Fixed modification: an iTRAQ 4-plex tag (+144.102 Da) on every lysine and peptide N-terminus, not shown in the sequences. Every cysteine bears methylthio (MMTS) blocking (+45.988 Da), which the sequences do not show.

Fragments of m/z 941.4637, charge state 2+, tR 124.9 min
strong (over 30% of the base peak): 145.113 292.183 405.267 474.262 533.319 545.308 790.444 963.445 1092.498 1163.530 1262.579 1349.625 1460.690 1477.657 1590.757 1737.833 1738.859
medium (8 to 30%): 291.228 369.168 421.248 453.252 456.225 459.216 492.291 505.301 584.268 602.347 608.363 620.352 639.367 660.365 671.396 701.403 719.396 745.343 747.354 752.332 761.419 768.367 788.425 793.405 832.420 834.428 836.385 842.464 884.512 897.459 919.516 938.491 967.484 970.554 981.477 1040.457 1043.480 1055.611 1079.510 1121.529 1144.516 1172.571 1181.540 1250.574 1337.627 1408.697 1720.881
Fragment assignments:
1163.530: y10
1349.625: y12
1590.757: y14
963.445: y8
533.319: b3
292.183: b1
405.267: b2
1262.579: y11
790.444: b6
1460.690: y13-NH3
1092.498: y9
620.352: b4
701.403: b5-H2O
1408.697: b12
602.347: b4-H2O
919.516: b7
1337.627: b11
Likeliest peptide: FLQSVAESSEDAWIR
Estimated confidence: near certain, 99%
Monoisotopic mass: 1880.9390 Da
Precursor error: -13.9 ppm
Explained intensity: 39%
Backbone bonds with an ion: 9 of 14
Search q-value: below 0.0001
Protein match: M61 family peptidase (DN052_15120, A0A2W1JZU6)
Position in protein: 344-358
Taxon: Acidithiobacillus ferrooxidans
Neutral mass: 1880.913 Da
Order not shown by the fragments: S8-D11, W13-R15

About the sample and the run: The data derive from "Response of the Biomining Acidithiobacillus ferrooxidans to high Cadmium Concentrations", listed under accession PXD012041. The material is from Acidithiobacillus ferrooxidans ATCC 53993. Sample details: strain: ATCC 53993; material: cells; itraq mix: control (114), adapted to 100 mM CdSO4 (115), 60 min shock in 75 mM CdSO4 (116). The digesting enzyme was trypsin. The measurements were made on TripleTOF 5600.